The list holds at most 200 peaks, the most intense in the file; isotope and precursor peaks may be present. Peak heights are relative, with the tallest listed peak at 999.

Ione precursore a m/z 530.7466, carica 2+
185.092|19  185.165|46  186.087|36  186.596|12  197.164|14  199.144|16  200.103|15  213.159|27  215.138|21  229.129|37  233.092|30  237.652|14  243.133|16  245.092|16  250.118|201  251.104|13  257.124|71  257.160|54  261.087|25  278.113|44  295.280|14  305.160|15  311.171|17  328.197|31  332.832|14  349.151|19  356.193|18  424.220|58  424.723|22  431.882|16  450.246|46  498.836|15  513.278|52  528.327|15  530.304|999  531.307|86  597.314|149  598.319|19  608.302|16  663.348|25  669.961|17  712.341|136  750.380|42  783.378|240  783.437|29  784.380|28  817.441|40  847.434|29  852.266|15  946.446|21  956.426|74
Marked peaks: y4 = 450.246, y5 +F = 597.314, y6 +D = 712.341, y7 +A = 783.378, y8 +Y = 946.446, b2 +NY = 278.113, b3 +A = 349.151, y2-NH3 = 305.160, b2-NH3 = 261.087, a2 = 250.118, y5 M+1 = 598.319, y7 M+1 = 784.380
Peptide matches:
  NYADFAGFR: high
Formula: C49H65N13O14
Monoisotopic mass: 1059.4774 Da
Precursor mass error: +1.2 ppm
Share of listed intensity explained: 31%
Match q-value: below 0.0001
Protein: NADH:ubiquinone oxidoreductase intermediate-associated protein 30 domain-containing protein (CT2083, Q8KAS2)
Species: Chlorobaculum tepidum
Observed mass: 1059.479 Da
Stretches of unproven order: A6-R9

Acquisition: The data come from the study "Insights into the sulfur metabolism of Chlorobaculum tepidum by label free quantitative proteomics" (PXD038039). Sample organism: Chlorobaculum tepidum TLS. Sample details: material: whole cell lysate; time: 40 hours post incubation. The digestion used trypsin. Fragmentation was done with HCD.